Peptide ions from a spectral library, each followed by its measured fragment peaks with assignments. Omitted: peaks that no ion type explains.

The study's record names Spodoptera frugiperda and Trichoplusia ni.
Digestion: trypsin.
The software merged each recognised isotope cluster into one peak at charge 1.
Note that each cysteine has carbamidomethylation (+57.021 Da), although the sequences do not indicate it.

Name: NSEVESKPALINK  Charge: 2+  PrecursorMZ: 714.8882
129.103 <255> <y1-18>
130.086 <49> <y1-17>
147.113 <133> <y1>
174.088 <170> <a2>
184.072 <105> <b2-18>
185.055 <55> <b2-17>
201.123 <58> <int EV-28>
202.082 <744> <b2>
216.134 <77> <int SK>
217.081 <121> <int SE>
229.119 <76> <int EV>
244.129 <119> <y2-17>
261.156 <527> <y2>
282.182 <151> <int PAL>
313.115 <259> <b3-18>
314.096 <110> <b3-17>
316.150 <77> <int SEV>
331.125 <722> <b3>
374.239 <185> <y3>
395.266 <155> <int PALI>
412.185 <61> <b4-18>
413.172 <57> <b4-17>
430.195 <174> <b4>
487.323 <97> <y4>
491.293 <45> <y9-18^2+>
549.830 <100> <y10^2+>
559.239 <57> <b5>
638.389 <78> <y6-17>
655.415 <999> <y6>
705.886 <62> <prec-18^2+>
783.508 <204> <y7>
853.506 <60> <y8-17>
870.544 <578> <y8>
981.579 <102> <y9-18>
999.584 <925> <y9>
1055.535 <161> <b10>
1081.619 <84> <y10-17>
1098.654 <637> <y10>
1168.614 <83> <b11>
1209.680 <45> <y11-18>
1227.694 <387> <y11>
1314.731 <151> <y12>
1428.774 <948> <prec>
Confidence: 99%

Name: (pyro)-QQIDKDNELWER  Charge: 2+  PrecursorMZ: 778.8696
175.119 <583> <y1>
240.100 <209> <b2>
490.243 <206> <y3>
602.782 <160> <y9^2+>
603.323 <247> <y4>
659.337 <150> <y10^2+>
846.418 <238> <y6>
961.428 <999> <y7>
1204.554 <747> <y9>
Confidence: 99%

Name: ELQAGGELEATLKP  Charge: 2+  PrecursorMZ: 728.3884
172.109 <78> <int QA-28>
200.103 <136> <int QA>
215.139 <736> <a2>
225.124 <370> <b2-18>
242.150 <194> <int LQ>
242.187 <211> <int LK>
243.133 <224> <b2>
244.093 <100> <int GGE>
244.166 <407> <y2>
315.131 <78> <int AGGE>
353.182 <997> <b3-18>
357.176 <75> <int GGEL>
371.194 <455> <b3>
415.220 <91> <int LEAT>
424.220 <191> <b4-18>
442.230 <74> <b4>
458.296 <157> <y4>
481.240 <163> <b5-18>
529.335 <155> <y5>
538.264 <96> <b6-18>
539.247 <192> <b6-17>
667.308 <129> <b7-18>
668.294 <123> <b7-17>
685.315 <98> <b7>
771.456 <165> <y7>
780.392 <83> <b8-18>
798.399 <74> <b8>
900.503 <106> <y8>
957.527 <264> <y9>
1014.548 <998> <y10>
1081.520 <103> <b11-18>
1085.585 <999> <y11>
1195.635 <268> <y12-18>
1213.635 <132> <y12>
Confidence: 99%

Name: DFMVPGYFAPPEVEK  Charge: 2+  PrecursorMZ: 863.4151
120.081 <12> <Imm-F>
136.076 <24> <Imm-Y>
147.113 <10> <y1>
155.082 <48> <int PG>
235.108 <239> <a2>
263.103 <724> <b2>
276.157 <12> <y2>
318.145 <87> <int PGY>
324.155 <41> <int PPE>
375.223 <17> <y3>
394.143 <291> <b3>
423.224 <71> <int PPEV>
465.214 <50> <a4>
493.210 <19> <b4>
536.251 <70> <int PGYFA>
552.267 <71> <int PPEVE>
601.320 <76> <y5>
633.304 <58> <int PGYFAP>
680.363 <69> <y6-18>
698.373 <999> <y6>
769.410 <184> <y7>
916.479 <121> <y8>
1079.541 <56> <y9>
1136.565 <96> <y10>
1215.607 <21> <y11-18>
1233.617 <801> <y11>
1332.692 <17> <y12>
Confidence: 99%